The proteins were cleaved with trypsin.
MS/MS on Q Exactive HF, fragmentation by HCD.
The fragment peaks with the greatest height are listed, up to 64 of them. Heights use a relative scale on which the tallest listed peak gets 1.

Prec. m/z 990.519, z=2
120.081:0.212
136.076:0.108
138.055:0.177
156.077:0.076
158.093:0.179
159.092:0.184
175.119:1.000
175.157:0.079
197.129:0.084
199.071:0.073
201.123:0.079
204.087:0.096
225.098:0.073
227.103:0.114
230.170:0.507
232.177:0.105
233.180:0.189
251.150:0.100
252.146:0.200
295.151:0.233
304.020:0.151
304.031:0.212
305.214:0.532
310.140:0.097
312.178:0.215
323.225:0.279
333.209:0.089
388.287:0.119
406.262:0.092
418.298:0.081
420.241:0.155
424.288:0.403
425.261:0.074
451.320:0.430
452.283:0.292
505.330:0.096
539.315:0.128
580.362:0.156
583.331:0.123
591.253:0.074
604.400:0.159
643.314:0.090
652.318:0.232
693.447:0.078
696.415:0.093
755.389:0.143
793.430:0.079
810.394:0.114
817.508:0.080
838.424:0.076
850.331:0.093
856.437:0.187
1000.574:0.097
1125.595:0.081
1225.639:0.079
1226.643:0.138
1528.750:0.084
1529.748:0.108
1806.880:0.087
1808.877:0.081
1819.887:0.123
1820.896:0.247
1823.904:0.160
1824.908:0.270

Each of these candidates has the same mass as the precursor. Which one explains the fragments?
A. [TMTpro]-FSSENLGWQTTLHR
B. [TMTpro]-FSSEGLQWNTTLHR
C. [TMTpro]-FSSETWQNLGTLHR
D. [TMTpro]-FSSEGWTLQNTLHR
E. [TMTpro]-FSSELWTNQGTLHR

C = [TMTpro]-FSSETWQNLGTLHR.

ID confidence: 99%
Matched peaks:
m/z 175.119: y(1)
m/z 312.178: y(2)
m/z 425.261: y(3)
m/z 583.331: y(5)
m/z 696.415: y(6)
m/z 1225.639: y(10)
m/z 1528.750: y(13)
m/z 452.283: b(1)
m/z 539.315: b(2)
m/z 755.389: b(4)
m/z 856.437: b(5)
m/z 158.093: y(1)-17
m/z 295.151: y(2)-17
m/z 793.430: y(7)-17
m/z 838.424: b(5)-18
m/z 424.288: a(1)
m/z 120.081: imm F
m/z 159.092: imm W
m/z 305.214: tag ion
m/z 1529.748: y(13) M+1